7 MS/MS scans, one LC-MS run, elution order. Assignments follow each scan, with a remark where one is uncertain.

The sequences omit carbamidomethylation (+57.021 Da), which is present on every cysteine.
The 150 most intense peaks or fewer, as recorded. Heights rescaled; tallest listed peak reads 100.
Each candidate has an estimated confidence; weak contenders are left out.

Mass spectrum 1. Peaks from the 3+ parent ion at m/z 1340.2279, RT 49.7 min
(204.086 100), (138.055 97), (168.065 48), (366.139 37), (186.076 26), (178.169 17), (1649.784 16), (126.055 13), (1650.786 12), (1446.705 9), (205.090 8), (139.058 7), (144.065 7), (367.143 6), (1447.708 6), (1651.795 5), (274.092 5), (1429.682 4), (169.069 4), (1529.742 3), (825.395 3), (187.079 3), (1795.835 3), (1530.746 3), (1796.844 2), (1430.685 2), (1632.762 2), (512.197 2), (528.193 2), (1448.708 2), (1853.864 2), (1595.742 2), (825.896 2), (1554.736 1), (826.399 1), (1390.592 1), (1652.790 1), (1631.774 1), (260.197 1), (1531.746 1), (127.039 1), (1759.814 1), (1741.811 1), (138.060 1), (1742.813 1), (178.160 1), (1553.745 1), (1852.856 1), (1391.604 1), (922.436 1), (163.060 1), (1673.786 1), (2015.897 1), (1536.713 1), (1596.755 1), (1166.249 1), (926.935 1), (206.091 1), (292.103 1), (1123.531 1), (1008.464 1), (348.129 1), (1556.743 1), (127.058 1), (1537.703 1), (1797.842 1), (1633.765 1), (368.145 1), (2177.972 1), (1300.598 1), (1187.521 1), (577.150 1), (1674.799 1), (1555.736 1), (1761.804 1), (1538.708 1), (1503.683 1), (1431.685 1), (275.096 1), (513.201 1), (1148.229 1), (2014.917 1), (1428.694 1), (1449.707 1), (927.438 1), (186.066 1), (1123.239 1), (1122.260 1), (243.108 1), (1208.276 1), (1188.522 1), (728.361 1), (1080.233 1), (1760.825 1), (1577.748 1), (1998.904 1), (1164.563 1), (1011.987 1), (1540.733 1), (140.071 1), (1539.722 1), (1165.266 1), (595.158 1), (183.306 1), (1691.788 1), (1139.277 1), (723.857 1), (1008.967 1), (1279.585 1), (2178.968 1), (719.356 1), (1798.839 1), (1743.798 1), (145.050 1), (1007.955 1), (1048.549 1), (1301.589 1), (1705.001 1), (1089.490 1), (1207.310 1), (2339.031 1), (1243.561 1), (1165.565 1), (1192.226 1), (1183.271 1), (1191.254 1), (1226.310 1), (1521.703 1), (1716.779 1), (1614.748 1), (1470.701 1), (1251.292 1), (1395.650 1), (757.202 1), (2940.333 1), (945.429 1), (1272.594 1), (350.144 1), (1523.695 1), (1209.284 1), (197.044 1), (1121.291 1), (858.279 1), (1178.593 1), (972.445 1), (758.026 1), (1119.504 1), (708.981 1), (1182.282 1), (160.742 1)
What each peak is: none
Candidates: unidentified

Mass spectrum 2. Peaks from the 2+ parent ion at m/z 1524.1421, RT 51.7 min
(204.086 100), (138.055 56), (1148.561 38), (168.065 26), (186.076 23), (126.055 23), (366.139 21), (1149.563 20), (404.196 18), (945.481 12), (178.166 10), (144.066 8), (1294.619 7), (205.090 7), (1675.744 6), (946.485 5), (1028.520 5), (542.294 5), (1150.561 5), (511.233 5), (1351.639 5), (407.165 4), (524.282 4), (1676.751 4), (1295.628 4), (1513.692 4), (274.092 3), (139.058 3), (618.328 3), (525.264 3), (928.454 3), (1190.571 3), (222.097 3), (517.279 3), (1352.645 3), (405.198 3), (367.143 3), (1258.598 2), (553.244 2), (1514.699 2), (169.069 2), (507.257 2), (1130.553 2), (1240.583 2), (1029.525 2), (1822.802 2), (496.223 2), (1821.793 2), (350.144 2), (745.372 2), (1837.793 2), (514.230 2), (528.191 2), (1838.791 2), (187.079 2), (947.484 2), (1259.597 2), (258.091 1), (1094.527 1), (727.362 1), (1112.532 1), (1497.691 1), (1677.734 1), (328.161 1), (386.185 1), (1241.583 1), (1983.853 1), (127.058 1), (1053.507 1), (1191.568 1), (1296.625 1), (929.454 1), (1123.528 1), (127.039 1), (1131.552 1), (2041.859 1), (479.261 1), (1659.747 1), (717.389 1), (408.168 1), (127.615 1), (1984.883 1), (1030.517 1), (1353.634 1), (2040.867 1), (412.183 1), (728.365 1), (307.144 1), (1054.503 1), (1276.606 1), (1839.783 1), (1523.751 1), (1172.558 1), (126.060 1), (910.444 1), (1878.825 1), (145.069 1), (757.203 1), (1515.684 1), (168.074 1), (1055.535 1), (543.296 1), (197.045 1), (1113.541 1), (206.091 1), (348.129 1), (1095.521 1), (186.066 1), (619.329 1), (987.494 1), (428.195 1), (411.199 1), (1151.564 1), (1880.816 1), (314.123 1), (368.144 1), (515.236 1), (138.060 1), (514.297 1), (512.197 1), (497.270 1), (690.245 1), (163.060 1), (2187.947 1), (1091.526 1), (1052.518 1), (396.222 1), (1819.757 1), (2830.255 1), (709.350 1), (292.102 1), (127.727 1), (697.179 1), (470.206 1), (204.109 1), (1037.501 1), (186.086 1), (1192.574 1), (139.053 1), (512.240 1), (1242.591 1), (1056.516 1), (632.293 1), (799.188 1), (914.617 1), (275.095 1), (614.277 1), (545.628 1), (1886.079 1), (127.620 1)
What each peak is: 404.196 (y3), 517.279 (y4), 618.328 (y5), 717.389 (y6), 328.161 (b4), 542.294 (b6), 386.185 (y3-H2O), 524.282 (b6-H2O), 525.264 (b6-NH3), 514.297 (a6), 138.055 (oxonium HexNAc fragment), 144.066 (oxonium HexNAc fragment), 168.065 (oxonium HexNAc-2H2O), 186.076 (oxonium HexNAc-H2O), 204.086 (oxonium HexNAc), 366.139 (oxonium HexHexNAc), 528.191 (oxonium Hex2HexNAc), 945.481 (Y0), 1148.561 (Y1), 1294.619 (Y1+Fuc), 1351.639 (Y2), 1497.691 (Y2+Fuc), 1513.692 (Y3), 1675.744 (Y4), 1837.793 (Y5), 258.091 (int PC), 139.058 (oxonium HexNAc fragment M+1), 145.069 (oxonium HexNAc fragment M+1), 169.069 (oxonium HexNAc-2H2O M+1), 187.079 (oxonium HexNAc-H2O M+1), 205.090 (oxonium HexNAc M+1), 367.143 (oxonium HexHexNAc M+1), 368.144 (oxonium HexHexNAc M+2), 405.198 (y3 M+1), 543.296 (b6 M+1), 619.329 (y5 M+1), 946.485 (Y0 M+1), 947.484 (Y0 M+2), 1149.563 (Y1 M+1), 1150.561 (Y1 M+2), 1151.564 (Y1 M+3), 1295.628 (Y1+Fuc M+1), 1296.625 (Y1+Fuc M+2), 1352.645 (Y2 M+1), 1514.699 (Y3 M+1), 1676.751 (Y4 M+1), 1838.791 (Y5 M+1), 1839.783 (Y5 M+2)
Candidates:
* GGNVTLPCK, glycosylated (about 2102 Da of glycan, composition uncertain) (0.90)

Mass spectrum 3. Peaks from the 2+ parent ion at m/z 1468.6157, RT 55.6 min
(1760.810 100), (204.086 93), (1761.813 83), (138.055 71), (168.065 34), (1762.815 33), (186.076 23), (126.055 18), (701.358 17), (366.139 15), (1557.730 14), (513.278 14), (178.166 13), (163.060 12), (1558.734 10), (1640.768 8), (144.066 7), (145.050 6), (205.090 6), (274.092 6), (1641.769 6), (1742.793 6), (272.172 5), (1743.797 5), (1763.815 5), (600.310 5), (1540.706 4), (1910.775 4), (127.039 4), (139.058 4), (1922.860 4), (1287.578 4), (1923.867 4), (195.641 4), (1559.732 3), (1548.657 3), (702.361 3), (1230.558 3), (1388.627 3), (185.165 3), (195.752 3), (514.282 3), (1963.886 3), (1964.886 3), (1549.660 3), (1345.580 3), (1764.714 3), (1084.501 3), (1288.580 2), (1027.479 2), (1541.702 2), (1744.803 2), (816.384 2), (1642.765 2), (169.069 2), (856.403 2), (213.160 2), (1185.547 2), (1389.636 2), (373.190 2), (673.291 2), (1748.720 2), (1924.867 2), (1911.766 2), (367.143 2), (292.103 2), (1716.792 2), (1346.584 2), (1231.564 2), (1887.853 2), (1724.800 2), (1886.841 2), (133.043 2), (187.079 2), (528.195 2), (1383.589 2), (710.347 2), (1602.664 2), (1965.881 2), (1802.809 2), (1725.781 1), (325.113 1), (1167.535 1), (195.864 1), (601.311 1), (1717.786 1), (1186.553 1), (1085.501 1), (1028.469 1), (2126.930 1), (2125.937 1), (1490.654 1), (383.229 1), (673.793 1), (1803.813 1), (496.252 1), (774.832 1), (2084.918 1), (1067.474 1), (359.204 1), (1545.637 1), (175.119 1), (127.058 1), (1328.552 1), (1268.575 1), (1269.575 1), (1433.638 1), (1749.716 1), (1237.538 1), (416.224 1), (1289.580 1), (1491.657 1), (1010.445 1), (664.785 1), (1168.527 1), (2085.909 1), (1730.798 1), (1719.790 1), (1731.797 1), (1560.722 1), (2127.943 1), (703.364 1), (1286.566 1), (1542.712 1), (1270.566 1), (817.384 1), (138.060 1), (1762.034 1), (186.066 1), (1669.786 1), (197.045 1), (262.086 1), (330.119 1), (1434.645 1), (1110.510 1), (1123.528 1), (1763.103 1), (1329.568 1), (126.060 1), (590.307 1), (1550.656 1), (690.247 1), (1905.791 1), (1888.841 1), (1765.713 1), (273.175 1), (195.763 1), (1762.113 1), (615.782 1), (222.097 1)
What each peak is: 175.119 (y1), 272.172 (y2), 359.204 (y3), 513.278 (y5), 600.310 (y6), 701.358 (y7), 816.384 (y8), 1027.479 (y10), 1084.501 (y11), 1185.547 (y12), 1345.580 (y13), 673.291 (y13 2+), 213.160 (b2), 373.190 (b3), 496.252 (y5-NH3), 1067.474 (y11-NH3), 1167.535 (y12-H2O), 1328.552 (y13-NH3), 185.165 (a2), 138.055 (oxonium HexNAc fragment), 144.066 (oxonium HexNAc fragment), 168.065 (oxonium HexNAc-2H2O), 186.076 (oxonium HexNAc-H2O), 204.086 (oxonium HexNAc), 366.139 (oxonium HexHexNAc), 528.195 (oxonium Hex2HexNAc), 1557.730 (Y0), 1760.810 (Y1), 1963.886 (Y2), 2125.937 (Y3), 262.086 (int CT), 133.043 (imm C(cam)), 139.058 (oxonium HexNAc fragment M+1), 169.069 (oxonium HexNAc-2H2O M+1), 187.079 (oxonium HexNAc-H2O M+1), 205.090 (oxonium HexNAc M+1), 273.175 (y2 M+1), 367.143 (oxonium HexHexNAc M+1), 514.282 (y5 M+1), 601.311 (y6 M+1), 673.793 (y13 2+ M+1), 702.361 (y7 M+1), 703.364 (y7 M+2), 817.384 (y8 M+1), 1085.501 (y11 M+1), 1186.553 (y12 M+1), 1346.584 (y13 M+1), 1558.734 (Y0 M+1), 1559.732 (Y0 M+2), 1560.722 (Y0 M+3), 1761.813 (Y1 M+1), 1762.815 (Y1 M+2), 1763.815 (Y1 M+3), 1964.886 (Y2 M+1), 1965.881 (Y2 M+2), 2126.930 (Y3 M+1), 2127.943 (Y3 M+2)
Candidates:
* VICTGPNDTSPGSPR plus an N-glycan near 1378 Da; its composition is open (0.90)

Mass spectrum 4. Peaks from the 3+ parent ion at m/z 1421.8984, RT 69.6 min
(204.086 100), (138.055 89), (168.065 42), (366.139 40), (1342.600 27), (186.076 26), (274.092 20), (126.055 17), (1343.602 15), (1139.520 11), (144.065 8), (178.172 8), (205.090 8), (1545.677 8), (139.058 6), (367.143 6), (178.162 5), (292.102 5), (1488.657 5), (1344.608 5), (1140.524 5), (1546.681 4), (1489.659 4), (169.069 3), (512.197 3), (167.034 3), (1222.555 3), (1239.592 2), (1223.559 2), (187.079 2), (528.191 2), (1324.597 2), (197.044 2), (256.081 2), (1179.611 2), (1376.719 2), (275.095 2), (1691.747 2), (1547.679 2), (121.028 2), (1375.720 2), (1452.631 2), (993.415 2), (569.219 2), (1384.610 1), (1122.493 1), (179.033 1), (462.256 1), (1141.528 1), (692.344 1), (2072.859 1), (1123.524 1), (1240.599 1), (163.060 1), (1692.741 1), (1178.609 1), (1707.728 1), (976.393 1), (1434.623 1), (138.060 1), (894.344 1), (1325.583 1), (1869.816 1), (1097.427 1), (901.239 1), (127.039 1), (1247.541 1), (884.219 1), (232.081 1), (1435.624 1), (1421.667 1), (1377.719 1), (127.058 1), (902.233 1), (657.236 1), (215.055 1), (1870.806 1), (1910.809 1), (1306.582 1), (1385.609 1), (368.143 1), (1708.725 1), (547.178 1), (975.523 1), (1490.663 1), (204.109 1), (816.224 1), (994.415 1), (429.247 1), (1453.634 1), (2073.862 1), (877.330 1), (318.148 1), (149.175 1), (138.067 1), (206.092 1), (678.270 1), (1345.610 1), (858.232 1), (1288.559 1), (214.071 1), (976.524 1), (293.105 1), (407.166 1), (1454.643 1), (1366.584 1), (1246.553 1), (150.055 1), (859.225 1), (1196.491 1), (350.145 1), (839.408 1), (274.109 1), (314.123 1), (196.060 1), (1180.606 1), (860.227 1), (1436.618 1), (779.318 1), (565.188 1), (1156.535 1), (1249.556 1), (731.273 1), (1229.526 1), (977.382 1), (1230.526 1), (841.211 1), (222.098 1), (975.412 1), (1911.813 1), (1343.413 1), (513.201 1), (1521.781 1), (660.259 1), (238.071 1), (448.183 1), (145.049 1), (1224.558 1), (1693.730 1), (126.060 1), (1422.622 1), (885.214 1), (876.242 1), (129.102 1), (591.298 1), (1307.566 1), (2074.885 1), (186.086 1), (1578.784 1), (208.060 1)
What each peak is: 462.256 (y4), 692.344 (y6), 894.344 (b8), 993.415 (b9), 129.102 (y1-H2O), 976.393 (b9-NH3), 138.055 (oxonium HexNAc fragment), 144.065 (oxonium HexNAc fragment), 168.065 (oxonium HexNAc-2H2O), 186.076 (oxonium HexNAc-H2O), 204.086 (oxonium HexNAc), 274.092 (oxonium NeuAc-H2O), 292.102 (oxonium NeuAc), 366.139 (oxonium HexHexNAc), 512.197 (oxonium HexHexNAcFuc), 528.191 (oxonium Hex2HexNAc), 1139.520 (Y0), 1342.600 (Y1), 1488.657 (Y1+Fuc), 1545.677 (Y2), 1691.747 (Y2+Fuc), 1707.728 (Y3), 1869.816 (Y4), 139.058 (oxonium HexNAc fragment M+1), 169.069 (oxonium HexNAc-2H2O M+1), 187.079 (oxonium HexNAc-H2O M+1), 205.090 (oxonium HexNAc M+1), 206.092 (oxonium HexNAc M+2), 275.095 (oxonium NeuAc-H2O M+1), 293.105 (oxonium NeuAc M+1), 367.143 (oxonium HexHexNAc M+1), 368.143 (oxonium HexHexNAc M+2), 513.201 (oxonium HexHexNAcFuc M+1), 994.415 (b9 M+1), 1140.524 (Y0 M+1), 1141.528 (Y0 M+2), 1343.602 (Y1 M+1), 1344.608 (Y1 M+2), 1345.610 (Y1 M+3), 1489.659 (Y1+Fuc M+1), 1490.663 (Y1+Fuc M+2), 1546.681 (Y2 M+1), 1547.679 (Y2 M+2), 1692.741 (Y2+Fuc M+1), 1708.725 (Y3 M+1), 1870.806 (Y4 M+1)
Candidates:
* GENFTETDVK with an N-glycan of about 3123 Da, composition not settled, taking the precursor as the M+1 isotope peak (0.90)

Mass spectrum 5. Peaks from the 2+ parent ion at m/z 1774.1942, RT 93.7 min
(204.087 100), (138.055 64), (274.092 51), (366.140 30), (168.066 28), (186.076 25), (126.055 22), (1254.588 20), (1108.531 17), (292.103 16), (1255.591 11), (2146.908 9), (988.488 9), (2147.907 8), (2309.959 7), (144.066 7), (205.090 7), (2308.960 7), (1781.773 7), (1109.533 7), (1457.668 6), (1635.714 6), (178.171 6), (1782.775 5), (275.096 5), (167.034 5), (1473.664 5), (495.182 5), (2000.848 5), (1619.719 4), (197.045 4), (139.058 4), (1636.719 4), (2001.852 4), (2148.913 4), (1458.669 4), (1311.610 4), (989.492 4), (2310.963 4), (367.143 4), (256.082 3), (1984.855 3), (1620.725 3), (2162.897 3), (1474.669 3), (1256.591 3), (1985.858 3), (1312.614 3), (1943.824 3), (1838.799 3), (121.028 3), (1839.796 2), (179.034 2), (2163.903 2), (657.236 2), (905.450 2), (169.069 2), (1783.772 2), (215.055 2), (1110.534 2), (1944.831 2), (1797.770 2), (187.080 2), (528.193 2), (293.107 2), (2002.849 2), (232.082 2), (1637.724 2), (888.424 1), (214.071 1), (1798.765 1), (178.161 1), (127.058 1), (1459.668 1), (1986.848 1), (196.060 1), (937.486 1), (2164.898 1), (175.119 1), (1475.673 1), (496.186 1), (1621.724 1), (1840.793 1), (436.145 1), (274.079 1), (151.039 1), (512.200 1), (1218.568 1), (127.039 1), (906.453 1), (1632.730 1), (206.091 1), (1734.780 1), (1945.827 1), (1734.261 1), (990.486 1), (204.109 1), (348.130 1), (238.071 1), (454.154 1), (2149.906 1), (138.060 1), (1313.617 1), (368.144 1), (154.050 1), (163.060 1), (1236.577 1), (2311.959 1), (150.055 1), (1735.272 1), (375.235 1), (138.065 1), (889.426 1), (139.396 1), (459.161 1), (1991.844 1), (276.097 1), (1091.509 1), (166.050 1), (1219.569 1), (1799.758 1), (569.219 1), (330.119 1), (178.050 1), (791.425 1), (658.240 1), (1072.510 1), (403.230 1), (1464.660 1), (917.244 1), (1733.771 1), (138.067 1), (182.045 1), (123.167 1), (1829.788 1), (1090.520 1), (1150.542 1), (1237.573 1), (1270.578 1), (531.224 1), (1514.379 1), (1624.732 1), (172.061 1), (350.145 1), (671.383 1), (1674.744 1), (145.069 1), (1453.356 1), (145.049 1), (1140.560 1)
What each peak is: none
Candidates: not identified

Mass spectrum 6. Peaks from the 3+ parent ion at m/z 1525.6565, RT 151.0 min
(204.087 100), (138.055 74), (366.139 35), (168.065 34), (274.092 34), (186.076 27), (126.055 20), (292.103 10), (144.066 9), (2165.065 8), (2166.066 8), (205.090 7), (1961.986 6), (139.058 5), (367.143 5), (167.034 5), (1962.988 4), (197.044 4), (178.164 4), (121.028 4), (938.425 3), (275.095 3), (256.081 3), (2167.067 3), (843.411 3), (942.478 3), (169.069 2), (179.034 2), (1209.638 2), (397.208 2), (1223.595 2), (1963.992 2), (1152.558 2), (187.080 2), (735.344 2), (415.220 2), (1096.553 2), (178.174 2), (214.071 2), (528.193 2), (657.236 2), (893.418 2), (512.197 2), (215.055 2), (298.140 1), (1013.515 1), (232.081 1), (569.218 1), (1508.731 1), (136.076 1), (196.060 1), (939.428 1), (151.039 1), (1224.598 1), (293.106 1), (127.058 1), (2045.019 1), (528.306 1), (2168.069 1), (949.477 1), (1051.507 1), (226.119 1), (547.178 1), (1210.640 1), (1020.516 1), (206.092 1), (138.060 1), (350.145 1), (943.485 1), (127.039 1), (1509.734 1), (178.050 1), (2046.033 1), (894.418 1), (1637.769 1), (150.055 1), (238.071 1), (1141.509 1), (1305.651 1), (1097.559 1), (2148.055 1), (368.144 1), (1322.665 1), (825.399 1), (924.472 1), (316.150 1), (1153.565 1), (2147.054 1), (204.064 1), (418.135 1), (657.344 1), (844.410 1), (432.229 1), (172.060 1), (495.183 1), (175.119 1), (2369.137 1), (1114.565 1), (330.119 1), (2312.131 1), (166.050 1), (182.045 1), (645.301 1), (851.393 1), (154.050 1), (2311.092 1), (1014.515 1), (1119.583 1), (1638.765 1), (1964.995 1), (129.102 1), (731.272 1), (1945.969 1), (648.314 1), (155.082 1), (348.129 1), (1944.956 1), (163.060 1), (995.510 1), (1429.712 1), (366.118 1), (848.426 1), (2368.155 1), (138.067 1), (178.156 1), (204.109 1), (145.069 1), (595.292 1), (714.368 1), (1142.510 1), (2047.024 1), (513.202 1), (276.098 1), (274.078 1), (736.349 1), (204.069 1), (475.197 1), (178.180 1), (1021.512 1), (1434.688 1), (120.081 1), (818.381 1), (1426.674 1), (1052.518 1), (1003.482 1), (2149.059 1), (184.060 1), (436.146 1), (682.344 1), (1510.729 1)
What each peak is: 735.344 (y6), 949.477 (y8), 415.220 (b4), 528.306 (b5), 843.411 (b8), 942.478 (b9), 1013.515 (b10), 129.102 (y1-H2O), 298.140 (b3-H2O), 397.208 (b4-H2O), 1096.553 (b11-H2O), 1209.638 (b12-H2O), 138.055 (oxonium HexNAc fragment), 144.066 (oxonium HexNAc fragment), 168.065 (oxonium HexNAc-2H2O), 186.076 (oxonium HexNAc-H2O), 204.087 (oxonium HexNAc), 274.092 (oxonium NeuAc-H2O), 292.103 (oxonium NeuAc), 366.139 (oxonium HexHexNAc), 512.197 (oxonium HexHexNAcFuc), 528.193 (oxonium Hex2HexNAc), 657.236 (oxonium HexHexNAcNeuAc), 1961.986 (Y0), 2165.065 (Y1), 475.197 (int SCQV), 139.058 (oxonium HexNAc fragment M+1), 145.069 (oxonium HexNAc fragment M+1), 169.069 (oxonium HexNAc-2H2O M+1), 187.080 (oxonium HexNAc-H2O M+1), 205.090 (oxonium HexNAc M+1), 206.092 (oxonium HexNAc M+2), 275.095 (oxonium NeuAc-H2O M+1), 276.098 (oxonium NeuAc-H2O M+2), 293.106 (oxonium NeuAc M+1), 367.143 (oxonium HexHexNAc M+1), 368.144 (oxonium HexHexNAc M+2), 513.202 (oxonium HexHexNAcFuc M+1), 736.349 (y6 M+1), 844.410 (b8 M+1), 943.485 (b9 M+1), 1014.515 (b10 M+1), 1097.559 (b11-H2O M+1), 1210.640 (b12-H2O M+1), 1962.988 (Y0 M+1), 1963.992 (Y0 M+2), 1964.995 (Y0 M+3), 2166.066 (Y1 M+1), 2167.067 (Y1 M+2), 2168.069 (Y1 M+3)
Candidates:
* DVTVIEGEVATISCQVNK plus an N-glycan near 2612 Da; its composition is open, taking the precursor as the M+1 isotope peak (0.90)

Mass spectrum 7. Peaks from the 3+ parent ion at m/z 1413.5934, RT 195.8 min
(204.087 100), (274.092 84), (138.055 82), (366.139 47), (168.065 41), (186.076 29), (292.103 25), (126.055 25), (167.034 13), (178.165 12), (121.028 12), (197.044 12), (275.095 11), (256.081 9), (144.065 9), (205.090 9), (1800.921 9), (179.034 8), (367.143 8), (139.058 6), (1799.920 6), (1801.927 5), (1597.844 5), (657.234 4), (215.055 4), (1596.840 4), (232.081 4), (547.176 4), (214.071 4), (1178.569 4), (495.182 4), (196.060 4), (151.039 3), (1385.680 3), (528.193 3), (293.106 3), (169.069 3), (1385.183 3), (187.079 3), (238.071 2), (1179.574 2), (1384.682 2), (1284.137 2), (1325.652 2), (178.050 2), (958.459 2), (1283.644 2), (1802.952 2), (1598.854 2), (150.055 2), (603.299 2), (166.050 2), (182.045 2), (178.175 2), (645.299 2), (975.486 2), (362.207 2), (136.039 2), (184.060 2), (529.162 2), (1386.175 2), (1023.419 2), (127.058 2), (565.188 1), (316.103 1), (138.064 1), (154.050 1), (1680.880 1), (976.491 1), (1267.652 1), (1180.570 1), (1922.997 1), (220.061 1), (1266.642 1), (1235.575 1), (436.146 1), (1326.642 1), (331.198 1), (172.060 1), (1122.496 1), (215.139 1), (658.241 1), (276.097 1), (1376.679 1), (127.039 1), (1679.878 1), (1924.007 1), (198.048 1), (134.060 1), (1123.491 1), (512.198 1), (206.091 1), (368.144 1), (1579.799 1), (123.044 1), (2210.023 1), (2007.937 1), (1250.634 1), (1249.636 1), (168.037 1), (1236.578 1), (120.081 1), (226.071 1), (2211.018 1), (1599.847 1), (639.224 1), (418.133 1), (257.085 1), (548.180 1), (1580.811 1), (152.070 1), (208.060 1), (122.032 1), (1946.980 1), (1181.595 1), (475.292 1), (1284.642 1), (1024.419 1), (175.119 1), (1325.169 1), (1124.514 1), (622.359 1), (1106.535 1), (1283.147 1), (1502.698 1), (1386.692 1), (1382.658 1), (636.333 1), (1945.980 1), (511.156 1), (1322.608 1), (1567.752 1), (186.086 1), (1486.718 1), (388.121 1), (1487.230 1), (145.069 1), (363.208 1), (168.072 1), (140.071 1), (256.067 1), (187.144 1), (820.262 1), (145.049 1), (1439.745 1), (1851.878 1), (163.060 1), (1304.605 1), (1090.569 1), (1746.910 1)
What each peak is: 331.198 (y3), 975.486 (y9), 215.139 (b2), 362.207 (b3), 1266.642 (b11), 958.459 (y9-NH3), 138.055 (oxonium HexNAc fragment), 144.065 (oxonium HexNAc fragment), 168.065 (oxonium HexNAc-2H2O), 186.076 (oxonium HexNAc-H2O), 204.087 (oxonium HexNAc), 274.092 (oxonium NeuAc-H2O), 292.103 (oxonium NeuAc), 366.139 (oxonium HexHexNAc), 528.193 (oxonium Hex2HexNAc), 657.234 (oxonium HexHexNAcNeuAc), 1596.840 (Y0), 1799.920 (Y1), 645.299 (int PNQTGF), 139.058 (oxonium HexNAc fragment M+1), 145.069 (oxonium HexNAc fragment M+1), 169.069 (oxonium HexNAc-2H2O M+1), 187.079 (oxonium HexNAc-H2O M+1), 205.090 (oxonium HexNAc M+1), 206.091 (oxonium HexNAc M+2), 275.095 (oxonium NeuAc-H2O M+1), 276.097 (oxonium NeuAc-H2O M+2), 293.106 (oxonium NeuAc M+1), 363.208 (b3 M+1), 367.143 (oxonium HexHexNAc M+1), 368.144 (oxonium HexHexNAc M+2), 658.241 (oxonium HexHexNAcNeuAc M+1), 976.491 (y9 M+1), 1267.652 (b11 M+1), 1597.844 (Y0 M+1), 1598.854 (Y0 M+2), 1599.847 (Y0 M+3), 1800.921 (Y1 M+1), 1801.927 (Y1 M+2)
Candidates:
* TLFLFPNQTGFPSK plus an N-glycan near 2642 Da; its composition is open (0.90)

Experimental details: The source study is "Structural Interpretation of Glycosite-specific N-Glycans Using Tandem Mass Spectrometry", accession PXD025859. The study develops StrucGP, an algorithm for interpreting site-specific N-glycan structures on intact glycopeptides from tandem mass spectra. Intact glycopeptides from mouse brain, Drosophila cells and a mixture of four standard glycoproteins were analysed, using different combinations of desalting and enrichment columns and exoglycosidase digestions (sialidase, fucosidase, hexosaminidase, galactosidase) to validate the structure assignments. The sample: organism: Mus musculus; material: brain; treatment: untreated; extract: C18 desalting, MAX then HILIC glycopeptide enrichment. Proteins were subjected to digestion with trypsin. Spectra were acquired by HCD fragmentation; the instrument was Orbitrap Fusion Lumos.